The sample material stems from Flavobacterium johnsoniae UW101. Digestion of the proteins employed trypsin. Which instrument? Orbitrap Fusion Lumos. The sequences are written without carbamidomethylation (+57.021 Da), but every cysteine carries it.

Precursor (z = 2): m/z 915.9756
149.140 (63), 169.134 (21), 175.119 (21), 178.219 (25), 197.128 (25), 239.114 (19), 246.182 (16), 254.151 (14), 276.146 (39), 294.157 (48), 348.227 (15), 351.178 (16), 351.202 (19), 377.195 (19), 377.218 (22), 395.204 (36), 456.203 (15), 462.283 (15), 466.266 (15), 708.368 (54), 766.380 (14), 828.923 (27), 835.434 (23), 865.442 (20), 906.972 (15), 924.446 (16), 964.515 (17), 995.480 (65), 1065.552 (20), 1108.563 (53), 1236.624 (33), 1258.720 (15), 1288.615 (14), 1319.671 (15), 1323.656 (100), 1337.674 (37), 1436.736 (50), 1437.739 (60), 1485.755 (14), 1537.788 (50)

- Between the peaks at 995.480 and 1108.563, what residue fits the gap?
  A residue mass of 113.084, that of leucine or isoleucine (L/I), matches the observed gap of 113.083.

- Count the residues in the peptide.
  It contains 17 residues.

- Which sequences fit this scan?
  GVHTLSQLATDAYEVAR [90%]

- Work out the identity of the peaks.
  175.119 = y1, 708.368 = y6, 924.446 = y8, 995.480 = y9, 1108.563 = y10, 1236.624 = y11, 1323.656 = y12, 1436.736 = y13, 1537.788 = y14, 294.157 = b3, 395.204 = b4, 828.923 = b16^2, 276.146 = b3-18, 377.195 = b4-18, 906.972 = prec-18^2, 239.114 = internal HT, 1437.739 = y13 13C